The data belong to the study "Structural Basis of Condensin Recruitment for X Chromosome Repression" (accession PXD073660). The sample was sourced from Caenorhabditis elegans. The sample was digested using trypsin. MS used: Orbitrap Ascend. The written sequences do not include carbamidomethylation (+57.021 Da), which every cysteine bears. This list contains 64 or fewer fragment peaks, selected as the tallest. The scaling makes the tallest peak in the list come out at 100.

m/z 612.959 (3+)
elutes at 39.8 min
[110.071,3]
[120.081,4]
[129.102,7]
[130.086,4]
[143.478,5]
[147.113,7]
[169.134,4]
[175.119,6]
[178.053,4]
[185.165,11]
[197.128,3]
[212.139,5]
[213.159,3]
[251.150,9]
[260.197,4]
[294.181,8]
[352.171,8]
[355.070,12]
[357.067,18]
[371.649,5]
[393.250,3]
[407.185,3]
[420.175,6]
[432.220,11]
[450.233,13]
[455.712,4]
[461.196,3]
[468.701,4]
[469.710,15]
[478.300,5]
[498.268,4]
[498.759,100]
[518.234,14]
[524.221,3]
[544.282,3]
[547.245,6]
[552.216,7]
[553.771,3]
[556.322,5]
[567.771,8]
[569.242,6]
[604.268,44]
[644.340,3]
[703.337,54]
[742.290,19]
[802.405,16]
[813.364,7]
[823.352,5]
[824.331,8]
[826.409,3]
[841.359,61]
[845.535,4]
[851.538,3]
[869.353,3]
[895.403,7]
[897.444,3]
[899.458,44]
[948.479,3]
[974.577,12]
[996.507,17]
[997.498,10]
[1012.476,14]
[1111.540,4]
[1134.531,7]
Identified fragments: 110.07 is Imm-H; 169.13 is internal VP-CO; 175.12 is y1; 197.13 is internal VP; 294.18 is internal VPP; 352.17 is y6^2; 371.65 is b6^2; 393.25 is internal VPPV; 432.22 is y3; 450.23 is y8^2; 461.20 is b8-NH3^2; 469.71 is b8^2; 498.76 is y9^2; 518.23 is b9^2; 524.22 is a5; 547.25 is y4; 552.22 is b5; 567.77 is b10^2; 604.27 is y5; 703.34 is y6; 742.29 is b6; 802.41 is y7; 813.36 is a7; 823.35 is b7-H2O; 824.33 is b7-NH3; 841.36 is b7; 899.46 is y8; 996.51 is y9; 1134.53 is b10
Proposed peptide: NDNAHW(+3.99)VPPVVGDQER, high, 90%
Mods: oxidation to kynurenine on W6
Calculated mass: 1835.8551 Da
Share of listed intensity explained: 71%
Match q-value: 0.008
Source protein: Condensin complex subunit dpy-26 (dpy-26, G5EGE9)
Protein positions: 750-765
Organism: Caenorhabditis elegans
Neutral mass: 1835.855 Da
Order not fixed by the main ion series: N1-H5, Q14-E15